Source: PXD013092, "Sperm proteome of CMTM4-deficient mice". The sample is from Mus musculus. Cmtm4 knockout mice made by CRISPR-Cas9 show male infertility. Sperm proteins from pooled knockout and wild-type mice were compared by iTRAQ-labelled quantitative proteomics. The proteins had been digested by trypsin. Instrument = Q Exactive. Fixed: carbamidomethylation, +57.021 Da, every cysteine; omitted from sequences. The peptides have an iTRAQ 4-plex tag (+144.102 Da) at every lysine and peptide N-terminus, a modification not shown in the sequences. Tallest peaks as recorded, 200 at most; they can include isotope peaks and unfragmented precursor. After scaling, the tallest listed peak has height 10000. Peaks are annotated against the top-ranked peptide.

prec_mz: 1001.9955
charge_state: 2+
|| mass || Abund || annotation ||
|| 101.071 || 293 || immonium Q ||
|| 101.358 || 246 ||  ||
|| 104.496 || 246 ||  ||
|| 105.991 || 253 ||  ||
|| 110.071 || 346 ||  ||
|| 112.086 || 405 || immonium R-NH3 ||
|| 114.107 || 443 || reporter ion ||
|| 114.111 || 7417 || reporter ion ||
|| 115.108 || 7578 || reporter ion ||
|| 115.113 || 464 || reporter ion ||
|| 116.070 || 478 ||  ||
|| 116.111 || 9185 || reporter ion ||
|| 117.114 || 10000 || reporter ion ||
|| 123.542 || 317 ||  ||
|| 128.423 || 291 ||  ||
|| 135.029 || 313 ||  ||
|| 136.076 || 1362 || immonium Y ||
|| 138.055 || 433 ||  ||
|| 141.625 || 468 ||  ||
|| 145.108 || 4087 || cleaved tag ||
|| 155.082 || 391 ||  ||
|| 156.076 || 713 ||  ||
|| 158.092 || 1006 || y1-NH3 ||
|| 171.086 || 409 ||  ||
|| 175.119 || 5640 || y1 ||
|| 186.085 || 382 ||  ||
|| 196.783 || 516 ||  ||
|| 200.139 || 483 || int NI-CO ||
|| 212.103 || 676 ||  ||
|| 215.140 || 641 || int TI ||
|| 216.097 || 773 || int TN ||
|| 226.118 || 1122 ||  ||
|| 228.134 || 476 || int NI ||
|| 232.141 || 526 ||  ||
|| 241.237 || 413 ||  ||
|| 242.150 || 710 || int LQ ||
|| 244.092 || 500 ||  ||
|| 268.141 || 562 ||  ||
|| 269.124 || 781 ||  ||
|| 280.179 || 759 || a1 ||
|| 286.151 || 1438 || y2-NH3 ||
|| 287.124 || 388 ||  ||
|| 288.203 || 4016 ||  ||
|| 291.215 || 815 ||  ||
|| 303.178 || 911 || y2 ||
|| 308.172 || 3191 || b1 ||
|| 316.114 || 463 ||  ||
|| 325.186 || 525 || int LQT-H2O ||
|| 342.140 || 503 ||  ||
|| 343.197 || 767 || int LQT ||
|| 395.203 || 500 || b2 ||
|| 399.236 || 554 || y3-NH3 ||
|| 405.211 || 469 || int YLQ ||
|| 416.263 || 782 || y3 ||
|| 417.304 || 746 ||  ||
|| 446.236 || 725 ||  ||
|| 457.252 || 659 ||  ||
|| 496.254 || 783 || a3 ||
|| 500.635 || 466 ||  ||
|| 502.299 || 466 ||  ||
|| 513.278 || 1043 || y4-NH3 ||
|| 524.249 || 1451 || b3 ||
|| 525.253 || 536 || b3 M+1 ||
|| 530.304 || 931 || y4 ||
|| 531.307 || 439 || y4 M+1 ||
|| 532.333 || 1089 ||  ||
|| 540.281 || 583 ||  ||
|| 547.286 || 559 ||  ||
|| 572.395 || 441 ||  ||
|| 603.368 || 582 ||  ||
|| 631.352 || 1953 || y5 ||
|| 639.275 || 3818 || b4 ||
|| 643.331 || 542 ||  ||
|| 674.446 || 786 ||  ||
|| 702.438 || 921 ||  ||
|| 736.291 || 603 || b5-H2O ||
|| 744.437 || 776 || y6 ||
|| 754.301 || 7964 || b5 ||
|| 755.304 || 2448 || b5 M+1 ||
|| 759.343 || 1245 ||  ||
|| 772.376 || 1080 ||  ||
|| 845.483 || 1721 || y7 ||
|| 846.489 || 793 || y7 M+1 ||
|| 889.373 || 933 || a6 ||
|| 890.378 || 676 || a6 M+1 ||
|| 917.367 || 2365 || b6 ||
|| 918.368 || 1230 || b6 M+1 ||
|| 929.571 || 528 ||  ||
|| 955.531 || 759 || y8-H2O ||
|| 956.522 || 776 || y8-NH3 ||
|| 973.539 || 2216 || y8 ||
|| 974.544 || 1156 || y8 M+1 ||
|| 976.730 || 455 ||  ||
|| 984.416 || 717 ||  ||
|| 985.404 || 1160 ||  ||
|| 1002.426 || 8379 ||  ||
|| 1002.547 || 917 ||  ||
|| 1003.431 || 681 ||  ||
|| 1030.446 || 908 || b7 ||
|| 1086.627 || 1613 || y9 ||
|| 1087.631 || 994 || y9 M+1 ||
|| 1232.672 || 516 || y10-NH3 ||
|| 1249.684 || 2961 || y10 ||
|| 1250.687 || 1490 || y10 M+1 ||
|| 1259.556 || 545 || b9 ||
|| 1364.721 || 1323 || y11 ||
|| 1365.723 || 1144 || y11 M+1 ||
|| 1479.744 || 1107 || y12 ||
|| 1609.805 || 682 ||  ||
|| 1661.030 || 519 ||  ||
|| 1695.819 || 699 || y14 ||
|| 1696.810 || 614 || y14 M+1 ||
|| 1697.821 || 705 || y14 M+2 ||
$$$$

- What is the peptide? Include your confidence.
  - YSEDDYLQTITNIQR: 0.99